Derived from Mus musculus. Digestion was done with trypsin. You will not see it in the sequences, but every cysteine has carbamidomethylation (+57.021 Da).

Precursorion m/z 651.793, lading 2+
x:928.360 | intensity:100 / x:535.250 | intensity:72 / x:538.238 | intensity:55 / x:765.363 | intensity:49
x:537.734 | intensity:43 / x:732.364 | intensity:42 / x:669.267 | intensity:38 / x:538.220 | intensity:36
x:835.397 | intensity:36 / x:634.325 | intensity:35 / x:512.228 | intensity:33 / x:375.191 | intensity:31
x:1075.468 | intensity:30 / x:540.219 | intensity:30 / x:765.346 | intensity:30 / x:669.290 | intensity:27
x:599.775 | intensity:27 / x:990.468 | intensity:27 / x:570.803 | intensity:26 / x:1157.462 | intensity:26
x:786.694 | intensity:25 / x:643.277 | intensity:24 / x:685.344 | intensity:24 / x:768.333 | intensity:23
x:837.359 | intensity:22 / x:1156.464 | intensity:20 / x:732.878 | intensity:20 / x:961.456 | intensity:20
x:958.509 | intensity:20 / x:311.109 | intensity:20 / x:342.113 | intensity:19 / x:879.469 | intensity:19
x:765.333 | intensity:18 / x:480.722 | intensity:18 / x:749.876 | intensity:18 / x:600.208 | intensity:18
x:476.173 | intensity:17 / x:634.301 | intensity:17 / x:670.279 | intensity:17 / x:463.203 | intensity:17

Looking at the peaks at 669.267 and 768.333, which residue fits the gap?
Here the gap is 99.066, a match for valine (V) with its residue mass of 99.068.

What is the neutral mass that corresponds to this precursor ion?
1301.571 Da; that is (m/z − 1.00728) times 2.

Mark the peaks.
535.25 y4 | 634.33 y5 +V | 765.36 y6 +M | 537.73 y9^2 +DGH | 538.22 b5 | 669.27 b6 +M | 768.33 b7 +V | 928.36 b8 +C | 1156.46 b10 +LD | 512.23 b9-18^2 | 643.28 parent-17^2 | 538.24 y9^2 isotope | 1157.46 b10 isotope

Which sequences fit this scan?
DIDGHMVCLDK
Conf.: very high
Close rivals: nothing close

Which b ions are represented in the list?
b5, b6, b7, b8 and b10.

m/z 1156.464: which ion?
m/z 1156.464 corresponds to b10, i.e. the first 10 residues (DIDGHMVCLD), charge 1+.